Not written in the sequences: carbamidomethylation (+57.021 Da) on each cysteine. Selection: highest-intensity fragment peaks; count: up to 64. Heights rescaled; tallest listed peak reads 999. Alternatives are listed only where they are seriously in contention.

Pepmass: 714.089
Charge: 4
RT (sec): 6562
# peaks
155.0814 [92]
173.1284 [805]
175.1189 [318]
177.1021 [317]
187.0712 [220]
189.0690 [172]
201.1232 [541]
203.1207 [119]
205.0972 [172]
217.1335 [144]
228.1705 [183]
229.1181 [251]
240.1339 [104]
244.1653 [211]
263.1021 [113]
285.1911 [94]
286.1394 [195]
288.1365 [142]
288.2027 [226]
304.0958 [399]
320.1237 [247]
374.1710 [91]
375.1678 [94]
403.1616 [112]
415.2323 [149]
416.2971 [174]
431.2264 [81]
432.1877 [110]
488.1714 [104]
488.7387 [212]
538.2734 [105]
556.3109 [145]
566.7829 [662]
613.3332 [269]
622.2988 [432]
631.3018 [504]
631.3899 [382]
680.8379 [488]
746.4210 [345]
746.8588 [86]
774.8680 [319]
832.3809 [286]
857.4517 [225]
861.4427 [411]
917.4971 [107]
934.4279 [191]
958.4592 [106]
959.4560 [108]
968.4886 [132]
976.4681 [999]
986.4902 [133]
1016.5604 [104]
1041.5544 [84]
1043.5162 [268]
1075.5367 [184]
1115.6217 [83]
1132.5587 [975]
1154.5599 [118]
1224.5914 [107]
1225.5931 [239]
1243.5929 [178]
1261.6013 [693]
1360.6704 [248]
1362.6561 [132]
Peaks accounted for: 175.12 [y(1)], 288.20 [y(2)], 416.30 [y(3)], 631.39 [y(5)], 746.42 [y(6)], 861.44 [y(7)], 431.23 [y(7) 2+], 976.47 [y(8)], 488.74 [y(8) 2+], 1075.54 [y(9)], 538.27 [y(9) 2+], 1132.56 [y(10)], 566.78 [y(10) 2+], 1261.60 [y(11)], 631.30 [y(11) 2+], 1360.67 [y(12)], 680.84 [y(12) 2+], 774.87 [y(14) 2+], 832.38 [y(15) 2+], 934.43 [y(17) 2+], 228.17 [b(2)], 556.31 [b(5)], 613.33 [b(6)], 857.45 [b(8)], 986.49 [b(9)], 1043.52 [b(10)], 958.46 [y(8)-H2O], 1243.59 [y(11)-H2O], 622.30 [y(11)-H2O 2+], 968.49 [b(9)-H2O], 155.08 [int GP], 177.10 [int GF-CO], 187.07 [int EG], 189.07 [int GM], 201.12 [int VE-CO], 205.10 [int GF], 229.12 [int VE], 263.10 [int FD], 286.14 [int VEG], 288.14 [int GMV], 304.10 [int DGM], 320.12 [int GFD], 374.17 [int PFE], 403.16 [int DGMV], 959.46 [y(8)-H2O isotope]
Best hit: VKVNDGPFEGFDGMVEGVDDDSQKLR
Reliability: 0.99
Modifications: none
Elemental formula: C122H189N33O44S
Explained intensity: 81%
Protein's organism: Ruegeria pomeroyi
Measured neutral mass: 2852.327 Da

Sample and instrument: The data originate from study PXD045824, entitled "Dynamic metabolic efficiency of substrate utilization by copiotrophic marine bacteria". Organisms in this study: Alteromonas macleodii and Ruegeria pomeroyi DSS-3. The sample: strain: DSS-3; material: cells; medium: glucose + acetate. Digestion enzyme: trypsin. Instrument used: Orbitrap Fusion.